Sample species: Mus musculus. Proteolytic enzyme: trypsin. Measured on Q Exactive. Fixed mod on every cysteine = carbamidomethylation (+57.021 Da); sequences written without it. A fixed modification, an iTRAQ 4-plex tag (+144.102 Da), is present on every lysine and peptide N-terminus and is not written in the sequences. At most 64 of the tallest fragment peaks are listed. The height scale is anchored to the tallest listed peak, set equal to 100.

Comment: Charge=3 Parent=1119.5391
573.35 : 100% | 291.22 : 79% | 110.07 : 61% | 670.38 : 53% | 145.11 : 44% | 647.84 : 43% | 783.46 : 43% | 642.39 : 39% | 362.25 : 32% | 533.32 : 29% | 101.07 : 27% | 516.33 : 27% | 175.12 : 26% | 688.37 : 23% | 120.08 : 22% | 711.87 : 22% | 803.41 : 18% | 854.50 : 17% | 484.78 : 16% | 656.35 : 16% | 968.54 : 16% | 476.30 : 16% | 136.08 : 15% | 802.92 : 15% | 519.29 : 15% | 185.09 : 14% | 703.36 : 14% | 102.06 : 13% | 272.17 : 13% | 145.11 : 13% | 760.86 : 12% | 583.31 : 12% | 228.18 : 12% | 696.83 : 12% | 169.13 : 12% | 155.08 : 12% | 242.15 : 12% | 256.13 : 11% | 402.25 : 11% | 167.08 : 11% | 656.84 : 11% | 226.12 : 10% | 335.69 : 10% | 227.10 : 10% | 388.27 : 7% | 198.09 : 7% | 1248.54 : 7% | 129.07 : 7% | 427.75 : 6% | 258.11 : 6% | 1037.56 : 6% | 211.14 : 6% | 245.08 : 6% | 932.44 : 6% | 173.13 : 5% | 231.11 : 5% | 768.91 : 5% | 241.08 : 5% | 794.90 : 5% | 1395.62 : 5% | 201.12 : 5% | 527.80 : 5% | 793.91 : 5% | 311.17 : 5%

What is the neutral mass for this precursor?
3355.595 Da, found by subtracting 1.00728 from the m/z and multiplying the difference by 3.

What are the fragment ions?
y1 (291.22), y3 (516.33), y4 (573.35), y5 (688.37), y6 (803.41), y7 (932.44), y10 (1248.54), y11 (1395.62), b3 (476.30), b4 (533.32), b5 (670.38), b5 2+ (335.69), b6 (783.46), b7 (854.50), b7 2+ (427.75), b8 (968.54), b8 2+ (484.78), b11 2+ (696.83), b12 2+ (760.86), y2-NH3 (402.25), b9-H3PO4 (1037.56), b9-H3PO4 2+ (519.29), b10-H3PO4 2+ (583.31), b11-H3PO4 2+ (647.84), b12-H3PO4 2+ (711.87), a5 (642.39), int AG (129.07), int GP (155.08), int LS-CO (173.13), int LS (201.12), int PQ (226.12), int QL (242.15), int DE (245.08), int QE (258.11), imm(Q) (101.07), imm(E) (102.06), imm(H) (110.07), imm(F) (120.08), cleaved tag (145.11)

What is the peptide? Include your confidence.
{"IFAGHIANS(ph)QEQLSLQFSNDEDDGPQK": 0.90}

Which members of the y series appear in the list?
y1, y3, y4, y5, y6, y7, y10 and y11.

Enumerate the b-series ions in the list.
b3, b4, b5, b6, b7, b8, b11 and b12.